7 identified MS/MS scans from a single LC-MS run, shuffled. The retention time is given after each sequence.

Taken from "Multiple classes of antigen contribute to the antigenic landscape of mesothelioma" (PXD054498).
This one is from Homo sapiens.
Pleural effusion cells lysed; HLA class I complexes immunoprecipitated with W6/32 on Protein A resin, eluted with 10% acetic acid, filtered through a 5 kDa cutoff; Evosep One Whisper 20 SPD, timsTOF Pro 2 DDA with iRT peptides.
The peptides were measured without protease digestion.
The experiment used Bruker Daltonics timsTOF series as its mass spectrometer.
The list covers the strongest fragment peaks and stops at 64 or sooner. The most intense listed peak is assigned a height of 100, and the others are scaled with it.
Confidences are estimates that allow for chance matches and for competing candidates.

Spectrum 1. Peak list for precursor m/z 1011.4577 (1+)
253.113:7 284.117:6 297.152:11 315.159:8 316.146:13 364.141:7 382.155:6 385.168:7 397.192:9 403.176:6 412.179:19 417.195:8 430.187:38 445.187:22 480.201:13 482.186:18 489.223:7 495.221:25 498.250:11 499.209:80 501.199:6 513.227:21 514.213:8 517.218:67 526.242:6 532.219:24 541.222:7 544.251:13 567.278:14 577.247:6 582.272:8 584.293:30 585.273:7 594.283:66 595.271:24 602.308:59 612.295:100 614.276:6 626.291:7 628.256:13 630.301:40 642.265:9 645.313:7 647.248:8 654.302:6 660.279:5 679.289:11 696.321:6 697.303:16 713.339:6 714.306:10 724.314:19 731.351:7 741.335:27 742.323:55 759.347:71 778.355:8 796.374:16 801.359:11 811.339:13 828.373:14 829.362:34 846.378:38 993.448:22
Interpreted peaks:
253.113 y2 +SF
382.155 y3 +E
495.221 y4 +I
582.272 y5 +S
697.303 y6 +D
796.374 y7 +V
315.159 b3 +NTV
430.187 b4 +D
517.218 b5 +S
630.301 b6 +I
759.347 b7 +E
846.378 b8 +S
364.141 y3-H2O
679.289 y6-H2O
778.355 y7-H2O
412.179 b4-H2O
499.209 b5-H2O
612.295 b6-H2O
741.335 b7-H2O
742.323 b7-NH3
828.373 b8-H2O
829.362 b8-NH3
489.223 a5
602.308 a6
731.351 a7
993.448 p-H2O
316.146 int. TVD
403.176 int. TVDS
417.195 int. SIES
445.187 int. DSIE
Likeliest peptide: NTVDSIESF 99%
tR = 30.8 min

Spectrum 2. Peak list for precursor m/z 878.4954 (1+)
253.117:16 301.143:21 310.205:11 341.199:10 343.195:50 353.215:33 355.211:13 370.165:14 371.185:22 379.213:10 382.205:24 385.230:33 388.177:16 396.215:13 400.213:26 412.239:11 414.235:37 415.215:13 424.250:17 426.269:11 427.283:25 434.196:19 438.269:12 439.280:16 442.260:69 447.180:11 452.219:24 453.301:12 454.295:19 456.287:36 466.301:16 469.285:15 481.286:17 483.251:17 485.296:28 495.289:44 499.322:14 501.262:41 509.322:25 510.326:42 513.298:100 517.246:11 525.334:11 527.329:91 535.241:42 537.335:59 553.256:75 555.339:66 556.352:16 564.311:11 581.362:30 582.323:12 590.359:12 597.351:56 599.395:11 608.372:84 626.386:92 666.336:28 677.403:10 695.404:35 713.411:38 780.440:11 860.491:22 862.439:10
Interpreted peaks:
253.117 y2 +SF
452.219 y5 +GAA
553.256 y6 +T
666.336 y7 +L
427.283 b4
555.339 b6 +GA
626.386 b7 +A
713.411 b8 +S
434.196 y5-H2O
535.241 y6-H2O
466.301 b5-H2O
537.335 b6-H2O
608.372 b7-H2O
695.404 b8-H2O
860.491 p-H2O
301.143 int. TGAA
343.195 int. LTGA
556.352 b6 13C
Likeliest peptide: VLLTGAASF 90%; or VLLTGATGF 5%
The fragments do not clearly separate these candidates.
tR = 40.5 min

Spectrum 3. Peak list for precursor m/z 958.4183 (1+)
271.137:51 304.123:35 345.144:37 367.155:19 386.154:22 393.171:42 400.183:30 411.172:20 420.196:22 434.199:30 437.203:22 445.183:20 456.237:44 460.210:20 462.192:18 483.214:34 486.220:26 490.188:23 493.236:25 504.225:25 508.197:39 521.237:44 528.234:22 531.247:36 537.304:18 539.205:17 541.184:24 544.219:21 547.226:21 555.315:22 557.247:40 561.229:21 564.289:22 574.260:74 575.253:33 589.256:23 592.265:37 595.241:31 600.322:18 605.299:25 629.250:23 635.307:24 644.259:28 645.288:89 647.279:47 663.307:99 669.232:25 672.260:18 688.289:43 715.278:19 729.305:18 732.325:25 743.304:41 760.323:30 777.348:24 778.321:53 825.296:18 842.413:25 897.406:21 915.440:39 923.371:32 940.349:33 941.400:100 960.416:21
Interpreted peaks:
367.155 y3 +ANY
688.289 y6 +YSA
271.137 b3 +NGV
434.199 b4 +Y
521.237 b5 +S
592.265 b6 +A
663.307 b7 +A
777.348 b8 +N
508.197 y5-NH3
574.260 b6-H2O
575.253 b6-NH3
645.288 b7-H2O
760.323 b8-NH3
493.236 a5
635.307 a7
941.400 p-NH3
393.171 int. YSAA
Likeliest peptide: NGVYSAANY 99%
tR = 16.4 min

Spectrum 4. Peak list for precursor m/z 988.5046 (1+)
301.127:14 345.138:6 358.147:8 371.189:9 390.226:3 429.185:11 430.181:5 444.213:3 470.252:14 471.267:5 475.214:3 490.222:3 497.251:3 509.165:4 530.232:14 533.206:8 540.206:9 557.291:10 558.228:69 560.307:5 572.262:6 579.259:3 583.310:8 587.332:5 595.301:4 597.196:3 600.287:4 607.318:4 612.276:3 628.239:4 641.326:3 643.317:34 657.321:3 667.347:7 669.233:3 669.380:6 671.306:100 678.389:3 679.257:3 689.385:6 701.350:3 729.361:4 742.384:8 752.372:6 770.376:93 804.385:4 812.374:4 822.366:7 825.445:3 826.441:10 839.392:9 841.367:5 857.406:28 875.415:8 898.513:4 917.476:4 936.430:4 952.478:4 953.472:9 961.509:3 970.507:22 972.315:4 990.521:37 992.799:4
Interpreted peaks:
825.445 y8
301.127 b2 +YH
358.147 b3 +G
429.185 b4 +A
558.228 b5 +E
671.306 b6 +I
770.376 b7 +V
857.406 b8 +S
752.372 b7-H2O
839.392 b8-H2O
530.232 a5
643.317 a6
742.384 a7
371.189 int. GAEI
430.181 b4 13C
Likeliest peptide: YHGAEIVSL 99%
tR = 28.6 min

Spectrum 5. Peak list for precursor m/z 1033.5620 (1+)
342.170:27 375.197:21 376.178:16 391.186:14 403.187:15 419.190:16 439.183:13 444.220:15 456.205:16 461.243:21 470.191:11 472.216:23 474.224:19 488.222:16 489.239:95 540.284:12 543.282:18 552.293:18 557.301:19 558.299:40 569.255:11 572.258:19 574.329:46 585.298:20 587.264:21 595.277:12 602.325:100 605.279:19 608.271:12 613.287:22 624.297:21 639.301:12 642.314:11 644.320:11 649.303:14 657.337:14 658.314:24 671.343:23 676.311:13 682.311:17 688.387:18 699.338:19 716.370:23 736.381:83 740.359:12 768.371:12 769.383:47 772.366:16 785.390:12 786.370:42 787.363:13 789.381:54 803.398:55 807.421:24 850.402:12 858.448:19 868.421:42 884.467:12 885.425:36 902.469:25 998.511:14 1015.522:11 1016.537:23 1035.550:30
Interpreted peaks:
375.197 b3 +FIN
489.239 b4 +N
602.325 b5 +I
716.370 b6 +N
803.398 b7 +S
902.469 b8 +V
472.216 b4-NH3
585.298 b5-NH3
699.338 b6-NH3
785.390 b7-H2O
786.370 b7-NH3
884.467 b8-H2O
885.425 b8-NH3
461.243 a4
574.329 a5
1016.537 p-NH3
342.170 int. INN
787.363 b7-NH3 13C
Likeliest peptide: FINNINSVL 99%
tR = 45.4 min

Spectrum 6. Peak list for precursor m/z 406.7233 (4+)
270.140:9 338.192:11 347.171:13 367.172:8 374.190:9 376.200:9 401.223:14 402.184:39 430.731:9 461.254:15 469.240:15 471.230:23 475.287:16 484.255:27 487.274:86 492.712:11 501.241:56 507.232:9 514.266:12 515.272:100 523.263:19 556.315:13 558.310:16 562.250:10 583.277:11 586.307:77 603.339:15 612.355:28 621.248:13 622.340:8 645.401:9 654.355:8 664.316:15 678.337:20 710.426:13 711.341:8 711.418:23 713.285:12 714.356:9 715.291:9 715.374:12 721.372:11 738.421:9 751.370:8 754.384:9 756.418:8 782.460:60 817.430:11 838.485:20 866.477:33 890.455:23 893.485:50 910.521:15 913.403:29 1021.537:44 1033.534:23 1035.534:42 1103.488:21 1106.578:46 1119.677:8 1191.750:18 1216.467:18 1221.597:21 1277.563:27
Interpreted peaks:
484.255 y4
612.355 y5 +K
711.418 y6 +V
782.460 y7 +A
910.521 y8 +Q
402.184 b3 +NRM
515.272 b4 +L
586.307 b5 +A
714.356 b6 +Q
893.485 y8-NH3
1021.537 y9-NH3
603.339 y11-NH3²⁺
374.190 a3
487.274 a4
558.310 a5
401.223 int. RML
Likeliest peptide: NRMLAQQAVKRTAH 99%
tR = 8.6 min

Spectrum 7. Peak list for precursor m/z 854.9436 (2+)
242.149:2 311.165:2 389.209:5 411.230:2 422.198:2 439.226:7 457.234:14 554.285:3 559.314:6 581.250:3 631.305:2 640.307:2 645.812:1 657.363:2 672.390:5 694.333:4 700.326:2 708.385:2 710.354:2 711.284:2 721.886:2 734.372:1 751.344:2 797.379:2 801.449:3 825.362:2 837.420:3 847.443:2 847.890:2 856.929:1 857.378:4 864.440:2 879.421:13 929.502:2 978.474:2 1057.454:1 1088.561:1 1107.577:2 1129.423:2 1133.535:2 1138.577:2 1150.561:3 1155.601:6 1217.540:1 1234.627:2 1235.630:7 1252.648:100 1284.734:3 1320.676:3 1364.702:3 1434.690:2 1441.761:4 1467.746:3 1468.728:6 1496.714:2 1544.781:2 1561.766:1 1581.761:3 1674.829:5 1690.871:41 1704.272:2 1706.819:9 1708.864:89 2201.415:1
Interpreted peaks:
389.209 y3 +NKQ
559.314 y5 +GI
672.390 y6 +L
801.449 y7 +E
929.502 y8 +Q
1155.601 y10 +PE
1252.648 y11 +P
1467.746 y13 +SQ
734.372 y13²⁺
242.149 b2 +QI
457.234 b4 +SQ
554.285 b5 +P
1150.561 b10
1320.676 b12 +GI
1434.690 b13 +N
1138.577 y10-NH3
1234.627 y11-H2O
1235.630 y11-NH3
311.165 b3-H2O
439.226 b4-H2O
1133.535 b10-NH3
1544.781 b14-H2O
1708.864 p
581.250 int. PPEQE
694.333 int. PPEQEL
Likeliest peptide: QISQPPEQELGINKQ 99%
tR = 19.2 min